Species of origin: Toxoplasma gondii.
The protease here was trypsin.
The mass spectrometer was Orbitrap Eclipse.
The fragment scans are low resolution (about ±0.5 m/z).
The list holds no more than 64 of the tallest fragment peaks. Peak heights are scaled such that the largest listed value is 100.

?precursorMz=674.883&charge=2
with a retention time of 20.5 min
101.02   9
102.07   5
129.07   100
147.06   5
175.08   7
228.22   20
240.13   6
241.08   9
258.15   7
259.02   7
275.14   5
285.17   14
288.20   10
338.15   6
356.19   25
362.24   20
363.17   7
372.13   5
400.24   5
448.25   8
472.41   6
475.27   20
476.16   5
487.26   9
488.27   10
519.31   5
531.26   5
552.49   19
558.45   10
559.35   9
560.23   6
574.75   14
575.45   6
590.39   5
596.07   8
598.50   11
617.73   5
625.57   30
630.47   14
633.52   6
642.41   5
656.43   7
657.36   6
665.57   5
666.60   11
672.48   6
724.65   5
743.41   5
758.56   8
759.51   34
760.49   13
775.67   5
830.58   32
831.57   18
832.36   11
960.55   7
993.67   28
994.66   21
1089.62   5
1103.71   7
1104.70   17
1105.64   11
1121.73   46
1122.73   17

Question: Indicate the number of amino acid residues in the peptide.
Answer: Peptide length = 12 residues.

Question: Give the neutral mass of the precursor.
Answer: Result 1347.751 Da; calc: (m/z − 1.00728) × 2.

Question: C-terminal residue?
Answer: It is lysine (K).

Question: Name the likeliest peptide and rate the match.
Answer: VKQYAANVLSQK (confident, 99%)

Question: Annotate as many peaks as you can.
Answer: 129.07 y1-H2O+; 147.06 y1+; 228.22 b2+; 258.15 y2-NH3+; 275.14 y2+; 338.15 b3-H2O+; 356.19 b3+; 362.24 y3+; 363.17 y3+ iso1; 475.27 y4+; 476.16 y4+ iso1; 519.31 b4+; 552.49 y10-H2O++; 590.39 b5+; 625.57 y11++; 633.52 a6+; 758.56 b7-NH3+; 759.51 y7+; 760.49 y7+ iso1; 775.67 b7+; 830.58 y8+; 831.57 y8+ iso1; 993.67 y9+; 994.66 y9+ iso1; 1103.71 y10-H2O+; 1104.70 y10-NH3+; 1105.64 y10-NH3+ iso1; 1121.73 y10+; 1122.73 y10+ iso1

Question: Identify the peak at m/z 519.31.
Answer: m/z 519.31 is labelled b4+, which refers to the first 4 residues (VKQY), charge 1+.

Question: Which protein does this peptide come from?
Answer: Transmembrane protein (TGME49_258870, S8F787), residues 889 to 900.